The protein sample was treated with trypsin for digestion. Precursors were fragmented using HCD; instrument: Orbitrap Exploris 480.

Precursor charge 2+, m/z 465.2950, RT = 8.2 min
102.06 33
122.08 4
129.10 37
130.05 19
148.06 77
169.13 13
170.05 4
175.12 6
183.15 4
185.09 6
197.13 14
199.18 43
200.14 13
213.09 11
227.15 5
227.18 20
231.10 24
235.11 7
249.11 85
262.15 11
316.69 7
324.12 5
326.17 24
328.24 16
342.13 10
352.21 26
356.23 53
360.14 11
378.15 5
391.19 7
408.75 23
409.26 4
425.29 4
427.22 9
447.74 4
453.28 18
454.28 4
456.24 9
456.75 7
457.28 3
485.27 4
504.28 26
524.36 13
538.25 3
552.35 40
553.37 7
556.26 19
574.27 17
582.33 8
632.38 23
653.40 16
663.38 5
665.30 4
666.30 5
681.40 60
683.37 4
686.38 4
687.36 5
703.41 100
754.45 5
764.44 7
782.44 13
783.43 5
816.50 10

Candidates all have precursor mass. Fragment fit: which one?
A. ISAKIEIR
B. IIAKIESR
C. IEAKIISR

B - IIAKIESR.

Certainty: almost certain, 99%
Assignments:
ion	m/z
imm. E	102.06
y1	175.12
a2	199.18
b2	227.18
y2	262.15
y5++	316.69
y6++	352.21
y3	391.19
y7++	408.75
y4	504.28
y5	632.38
y6-NH3	686.38
y6	703.41
y7	816.50
Probably mixed in: KAGVPVETE, 2+, precursor 465.25. Ions: y1 148.06, b2 200.14, y2 249.11, b4 356.23, y3 378.15, b5 453.28, b6 552.35, y5 574.27, b7 681.40, b8 782.44